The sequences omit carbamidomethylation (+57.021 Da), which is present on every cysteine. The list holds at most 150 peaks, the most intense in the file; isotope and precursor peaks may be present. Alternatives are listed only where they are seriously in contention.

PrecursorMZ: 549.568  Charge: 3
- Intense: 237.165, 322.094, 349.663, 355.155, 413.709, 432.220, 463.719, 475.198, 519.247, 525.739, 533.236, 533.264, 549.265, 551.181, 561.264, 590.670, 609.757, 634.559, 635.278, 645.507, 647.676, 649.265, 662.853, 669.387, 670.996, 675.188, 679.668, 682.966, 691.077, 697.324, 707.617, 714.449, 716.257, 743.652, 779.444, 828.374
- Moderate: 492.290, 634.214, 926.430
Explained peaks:
432.220 → y3 +EQR
561.264 → y4 +E
349.663 → y5++ +H
926.430 → y7 +EV
463.719 → y7++
Peptide: QMQM[+15.9949]DAEVHEEQR - low or QM[+15.9949]QMDAEVHEEQR - very low
The fragments leave the site open.
Neutral mass: 1645.682 Da

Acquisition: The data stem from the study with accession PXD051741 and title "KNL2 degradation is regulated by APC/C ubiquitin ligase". Taxon: Arabidopsis thaliana. Sample conditions: extract: IgG bead affinity purification, in-gel tryptic digest. The protease used was trypsin. Data acquired on maXis.